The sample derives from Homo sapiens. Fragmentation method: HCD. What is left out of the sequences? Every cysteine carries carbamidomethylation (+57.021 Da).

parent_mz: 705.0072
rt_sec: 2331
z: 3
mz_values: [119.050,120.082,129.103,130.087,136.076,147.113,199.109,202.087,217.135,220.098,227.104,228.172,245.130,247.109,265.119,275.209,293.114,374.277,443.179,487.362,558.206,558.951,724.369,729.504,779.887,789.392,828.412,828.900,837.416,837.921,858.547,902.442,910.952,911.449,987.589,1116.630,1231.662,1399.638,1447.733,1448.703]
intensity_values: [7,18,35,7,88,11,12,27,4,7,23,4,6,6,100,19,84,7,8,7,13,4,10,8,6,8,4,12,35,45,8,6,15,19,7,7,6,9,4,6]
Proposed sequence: YEFPETDDEEENKLVKK, very strong, 99%
Molecular formula: C93H141N21O35 | Monoisotopic mass: 2111.9899 Da | Precursor mass error: +4.7 ppm | Explained intensity: 90% | Species: Homo sapiens | Measured neutral mass: 2112.000 Da | Residues the ladder does not order: Y1-E2, P4-E5, T6-D7, N12-K13
Assigned peaks: 265.119 = a2 | 136.076 = Y immonium | 293.114 = b2 | 837.921 = y14++ M+1 | 129.103 = y1-H2O | 837.416 = y14++ | 227.104 = internal-PE | 911.449 = y15++ M+1 | 275.209 = y2 | 120.082 = F immonium | 910.952 = y15++ | 558.206 = internal-PETDD | 199.109 = internal-PE-CO | 828.900 = y14-NH3++ | 147.113 = y1 | 724.369 = y12++ | 443.179 = internal-PETD | 729.504 = y6 | 858.547 = y7 | 374.277 = y3 | 987.589 = y8 | 487.362 = y4 | 130.087 = y1-NH3 | 1116.630 = y9 | 245.130 = internal-FP | 902.442 = y15-NH3++ | 779.887 = y13-H2O++ | 1231.662 = y10 | 228.172 = internal-VK | 828.412 = y14-H2O++ | 217.135 = internal-FP-CO | 1447.733 = y12